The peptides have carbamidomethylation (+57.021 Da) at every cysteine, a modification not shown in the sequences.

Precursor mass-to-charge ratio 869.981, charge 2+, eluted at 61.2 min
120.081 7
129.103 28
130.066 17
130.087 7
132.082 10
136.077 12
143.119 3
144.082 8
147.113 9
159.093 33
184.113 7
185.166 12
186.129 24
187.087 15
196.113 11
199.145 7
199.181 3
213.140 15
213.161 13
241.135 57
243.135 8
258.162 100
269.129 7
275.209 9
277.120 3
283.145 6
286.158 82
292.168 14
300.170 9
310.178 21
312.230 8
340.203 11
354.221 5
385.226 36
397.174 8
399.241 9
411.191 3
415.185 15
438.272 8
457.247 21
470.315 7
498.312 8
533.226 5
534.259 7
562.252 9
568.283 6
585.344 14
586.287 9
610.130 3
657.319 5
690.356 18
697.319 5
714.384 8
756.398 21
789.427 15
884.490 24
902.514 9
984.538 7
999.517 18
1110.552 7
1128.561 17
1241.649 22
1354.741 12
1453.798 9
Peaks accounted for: 147.11 = y1 +K | 275.21 = y2 +K | 438.27 = y3 +Y | 585.34 = y4 +F | 714.38 = y5 +E | 884.49 = y7 +GI | 999.52 = y8 +D | 1128.56 = y9 +E | 1241.65 = y10 +L | 1354.74 = y11 +L | 1453.80 = y12 +V | 286.16 = b2 +WV | 385.23 = b3 +V | 498.31 = b4 +L | 129.10 = y1-H2O | 130.09 = y1-NH3 | 1110.55 = y9-H2O | 258.16 = a2 | 470.32 = a4 | 185.17 = int. VL-CO | 199.15 = int. VV | 213.16 = int. VL | 243.14 = int. LE | 277.12 = int. EF | 292.17 = int. YK | 312.23 = int. VVL | 415.19 = int. LEDG | 568.28 = int. EFYK | 120.08 = imm. F | 136.08 = imm. Y | 159.09 = imm. W
Putative peptide: WVVLLEDGIEFYKK, secure, 99%
PTMs: none; Chemical formula: C85H127N17O22; Calculated monoisotopic mass: 1737.9342 Da; Backbone bonds with an ion: 11 of 13; Protein: Pleckstrin (PLEK, P08567); Position in protein: 25-38; Order not fixed by the main ion series: W1-V2, G8-I9

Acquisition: Species: Homo sapiens. Fragmentation type: HCD.